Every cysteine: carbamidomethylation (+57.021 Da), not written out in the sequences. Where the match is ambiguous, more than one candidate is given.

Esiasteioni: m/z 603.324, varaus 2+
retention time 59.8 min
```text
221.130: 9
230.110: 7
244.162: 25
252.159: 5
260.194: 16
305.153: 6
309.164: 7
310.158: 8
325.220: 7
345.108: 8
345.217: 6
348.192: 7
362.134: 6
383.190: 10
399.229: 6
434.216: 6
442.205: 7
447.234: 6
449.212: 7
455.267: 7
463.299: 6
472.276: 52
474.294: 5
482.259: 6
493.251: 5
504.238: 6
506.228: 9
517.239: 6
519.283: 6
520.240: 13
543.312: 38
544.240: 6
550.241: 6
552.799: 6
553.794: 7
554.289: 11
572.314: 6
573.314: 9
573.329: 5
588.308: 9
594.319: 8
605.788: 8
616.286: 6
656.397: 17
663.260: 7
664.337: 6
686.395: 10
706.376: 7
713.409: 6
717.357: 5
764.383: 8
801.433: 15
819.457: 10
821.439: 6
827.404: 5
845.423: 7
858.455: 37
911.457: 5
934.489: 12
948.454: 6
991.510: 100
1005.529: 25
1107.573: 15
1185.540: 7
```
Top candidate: VTFGDITEVPK (very strong, 99%)
PTMs: none
Share of listed intensity explained: 29%
Backbone bonds with an ion: 8 of 10
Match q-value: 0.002
Labelled peaks: [(472.276, "y4"), (858.455, "y8"), (244.162, "y2"), (1005.529, "y9"), (801.433, "y7"), (520.240, "b5"), (686.395, "y6"), (594.319, "p-H2O²⁺"), (553.794, "y10²⁺"), (348.192, "b3"), (325.220, "y3-H2O"), (573.329, "y5")]

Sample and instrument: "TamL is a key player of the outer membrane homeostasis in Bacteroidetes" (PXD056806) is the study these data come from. The sample derives from Flavobacterium johnsoniae. Experimental condition: medium: CYE medium. Cleaved with trypsin. Measured on timsTOF Pro.